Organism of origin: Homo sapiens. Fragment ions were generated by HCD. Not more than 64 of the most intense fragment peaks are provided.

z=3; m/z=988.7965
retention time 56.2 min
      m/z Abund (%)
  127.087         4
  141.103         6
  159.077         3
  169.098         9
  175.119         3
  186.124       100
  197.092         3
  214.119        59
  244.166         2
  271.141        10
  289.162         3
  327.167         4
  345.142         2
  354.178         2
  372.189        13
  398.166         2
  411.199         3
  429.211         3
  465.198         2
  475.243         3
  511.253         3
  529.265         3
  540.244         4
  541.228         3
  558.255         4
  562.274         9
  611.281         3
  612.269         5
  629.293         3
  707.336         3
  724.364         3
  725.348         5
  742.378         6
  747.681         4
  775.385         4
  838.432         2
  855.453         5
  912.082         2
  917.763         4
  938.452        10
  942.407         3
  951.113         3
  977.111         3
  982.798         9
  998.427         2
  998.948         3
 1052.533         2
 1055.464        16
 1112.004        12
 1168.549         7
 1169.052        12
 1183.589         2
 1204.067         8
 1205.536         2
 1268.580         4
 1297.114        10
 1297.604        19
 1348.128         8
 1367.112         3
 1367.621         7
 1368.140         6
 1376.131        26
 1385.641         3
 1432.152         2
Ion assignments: 159.08 = int(GT), 175.12 = y1, 186.12 = a2, 197.09 = b2-NH3, 214.12 = b2, 271.14 = b3, 289.16 = y2, 345.14 = int(GTGE), 354.18 = b4-H2O, 372.19 = b4, 411.20 = b5-H2O, 429.21 = b5, 475.24 = y3, 540.24 = b6-H2O, 541.23 = b6-NH3, 558.26 = b6, 562.27 = y4, 611.28 = b7-H2O, 612.27 = b7-NH3, 629.29 = b7, 724.36 = b8-H2O, 725.35 = b8-NH3, 742.38 = b8, 775.39 = y6, 838.43 = b9-NH3, 855.45 = b9, 917.76 = y24³⁺, 938.45 = y7, 982.80 = precursor-H2O³⁺, 1055.46 = y17²⁺, 1112.00 = y18²⁺, 1168.55 = y19²⁺, 1169.05 = y19²⁺+i, 1204.07 = y20²⁺, 1268.58 = y21²⁺, 1297.60 = y10, 1367.62 = y11-NH3, 1376.13 = y24²⁺
Possible identities:
#1 NVGTGEALINLDDMHSDMIYNVSWNR (99%)
Modified residues: none | Elemental formula: C126H194N36O43S2 | Calculated mass: 2963.3542 Da | Mass error: +4.5 ppm | Neutral mass: 2963.368 Da | Residues the ladder does not order: N1-V2, N10-S16, D17-I19, N21-V22